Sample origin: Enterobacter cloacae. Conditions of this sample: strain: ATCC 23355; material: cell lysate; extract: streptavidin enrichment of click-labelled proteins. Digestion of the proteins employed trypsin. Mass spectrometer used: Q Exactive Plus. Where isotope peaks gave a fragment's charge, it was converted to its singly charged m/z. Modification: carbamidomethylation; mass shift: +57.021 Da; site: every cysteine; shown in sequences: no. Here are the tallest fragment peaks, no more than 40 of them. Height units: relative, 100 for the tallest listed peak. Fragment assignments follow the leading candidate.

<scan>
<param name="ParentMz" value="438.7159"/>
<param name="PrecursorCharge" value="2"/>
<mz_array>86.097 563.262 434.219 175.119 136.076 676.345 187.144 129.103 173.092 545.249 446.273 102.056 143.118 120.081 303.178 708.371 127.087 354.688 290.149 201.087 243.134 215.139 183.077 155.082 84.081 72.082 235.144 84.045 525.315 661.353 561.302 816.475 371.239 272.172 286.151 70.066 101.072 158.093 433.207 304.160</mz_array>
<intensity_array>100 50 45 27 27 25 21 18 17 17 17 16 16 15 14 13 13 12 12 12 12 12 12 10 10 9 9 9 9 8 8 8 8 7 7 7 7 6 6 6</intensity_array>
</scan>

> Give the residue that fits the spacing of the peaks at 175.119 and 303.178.
The peaks are 128.059 apart, matching glutamine (Q) with residue mass 128.059.

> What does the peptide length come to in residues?
It has 7 residues.

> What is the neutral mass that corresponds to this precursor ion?
Neutral mass = 2 × (m/z − 1.00728) = 875.417 Da.

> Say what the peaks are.
175.12: y1
303.18: y2
434.22: y3
563.26: y4
676.35: y5
201.09: b2
158.09: y1-NH3
286.15: y2-NH3
545.25: y4-H2O
183.08: b2-H2O
102.06: a1
173.09: a2
215.14: int(LE-CO)
243.13: int(LE)
84.05: immonium E-H2O
86.10: immonium L/I
101.07: immonium Q

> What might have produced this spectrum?
EALEMQR, 99%

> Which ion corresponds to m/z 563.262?
m/z 563.262 represents y4, namely the last 4 residues (EMQR), charge 1+.

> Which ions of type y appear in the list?
y1, y2, y3, y4 and y5.